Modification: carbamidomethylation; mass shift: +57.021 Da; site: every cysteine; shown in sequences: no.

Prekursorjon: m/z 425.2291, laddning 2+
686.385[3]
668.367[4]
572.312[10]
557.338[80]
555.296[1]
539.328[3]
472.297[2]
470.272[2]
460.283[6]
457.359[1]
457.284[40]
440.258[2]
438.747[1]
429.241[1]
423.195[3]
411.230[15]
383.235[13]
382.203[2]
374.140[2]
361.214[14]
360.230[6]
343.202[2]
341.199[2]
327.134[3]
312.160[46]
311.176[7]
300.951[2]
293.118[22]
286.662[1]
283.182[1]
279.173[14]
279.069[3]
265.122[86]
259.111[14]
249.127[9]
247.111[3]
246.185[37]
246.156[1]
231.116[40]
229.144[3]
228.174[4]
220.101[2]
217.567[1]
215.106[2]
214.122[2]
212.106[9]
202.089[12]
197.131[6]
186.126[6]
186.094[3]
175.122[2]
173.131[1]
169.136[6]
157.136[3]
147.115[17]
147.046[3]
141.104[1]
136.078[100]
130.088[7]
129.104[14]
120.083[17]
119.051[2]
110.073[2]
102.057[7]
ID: YEPVDVK
ID confidence: very strong, 99%
Could also be: n/a
Mods: none | Calculated monoisotopic mass: 848.4280 Da | Precursor mass error: +18.4 ppm | Protein: Single-stranded-DNA-specific exonuclease RecJ (recJ, A0A291KE20) | Residues: 683-689 | Neutral mass: 848.444 Da | Stretches of unproven order: none
Annotation: imm E 102.06; y1-H2O 129.10; y1-NH3 130.09; imm Y 136.08; y1 147.12; internal-PV-CO 169.14; internal-PV 197.13; internal-VD 215.11; y2-H2O 228.17; y2 246.19; a2 265.12; y5++ 279.17; b2 293.12; internal-PVD 312.16; y3-H2O 343.20; y3 361.21; internal-PVDV 411.23; y4 460.28; y5-H2O 539.33; y5 557.34; y6-H2O 668.37; y6 686.39

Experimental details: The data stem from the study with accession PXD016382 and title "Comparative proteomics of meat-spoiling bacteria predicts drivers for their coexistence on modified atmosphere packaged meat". Sample conditions: material: bacterial cells; medium: meat simulation medium; time: exponential growth phase. Protein cleavage by trypsin. Mass spectrometer: Q Exactive HF-X. Fragmentation method: HCD.